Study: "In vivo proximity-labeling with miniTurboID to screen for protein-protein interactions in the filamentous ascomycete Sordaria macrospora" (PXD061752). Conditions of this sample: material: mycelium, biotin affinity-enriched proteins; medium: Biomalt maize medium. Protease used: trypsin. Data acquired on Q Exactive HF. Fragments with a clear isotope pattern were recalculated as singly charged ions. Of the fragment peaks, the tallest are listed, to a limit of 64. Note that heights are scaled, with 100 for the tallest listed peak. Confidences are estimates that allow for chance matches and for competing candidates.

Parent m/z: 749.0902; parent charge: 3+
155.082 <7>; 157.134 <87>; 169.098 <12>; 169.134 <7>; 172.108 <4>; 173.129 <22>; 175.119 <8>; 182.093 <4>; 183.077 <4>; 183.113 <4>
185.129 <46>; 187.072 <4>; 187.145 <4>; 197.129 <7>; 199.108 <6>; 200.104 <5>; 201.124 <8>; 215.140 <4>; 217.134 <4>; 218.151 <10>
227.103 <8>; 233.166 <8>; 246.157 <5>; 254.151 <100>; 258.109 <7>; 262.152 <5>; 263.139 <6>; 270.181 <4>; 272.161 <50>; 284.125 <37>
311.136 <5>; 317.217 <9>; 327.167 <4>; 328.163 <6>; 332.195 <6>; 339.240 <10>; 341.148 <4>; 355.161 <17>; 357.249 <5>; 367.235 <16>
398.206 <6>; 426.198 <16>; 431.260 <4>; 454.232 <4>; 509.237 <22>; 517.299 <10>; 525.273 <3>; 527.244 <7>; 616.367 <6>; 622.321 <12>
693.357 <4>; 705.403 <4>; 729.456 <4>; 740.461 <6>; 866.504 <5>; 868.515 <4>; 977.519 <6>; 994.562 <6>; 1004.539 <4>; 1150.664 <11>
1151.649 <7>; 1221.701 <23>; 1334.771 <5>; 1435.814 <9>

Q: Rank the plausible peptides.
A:
* AISIPADAATIAGVQHLVAEVAK | almost certain

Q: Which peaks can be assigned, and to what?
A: a(2) at 157.134, internal-PA at 169.098, b(2) at 185.129, internal-AD at 187.072, internal-TI-CO at 187.145, internal-TI-H2O at 197.129, y(2)-NH3 at 201.124, internal-TI at 215.140, y(2) at 218.151, b(3)-H2O at 254.151, internal-ADA at 258.109, b(3) at 272.161, internal-PAD at 284.125, y(3) at 317.217, internal-PADA at 355.161, b(4)-H2O at 367.235, internal-PADAA at 426.198, y(5) at 517.299, internal-PADAAT at 527.244, y(6) at 616.367, y(7) at 729.456, y(8) at 866.504, y(9) at 994.562, y(11) at 1150.664, y(12) at 1221.701, y(13) at 1334.771, y(14) at 1435.814

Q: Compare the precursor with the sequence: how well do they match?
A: Compared with the calculated m/z (749.0899), the error amounts to +0.4 ppm.

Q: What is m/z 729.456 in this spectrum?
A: m/z 729.456 = y(7); the last 7 residues (LVAEVAK), charge 1+.

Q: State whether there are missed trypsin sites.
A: It has none.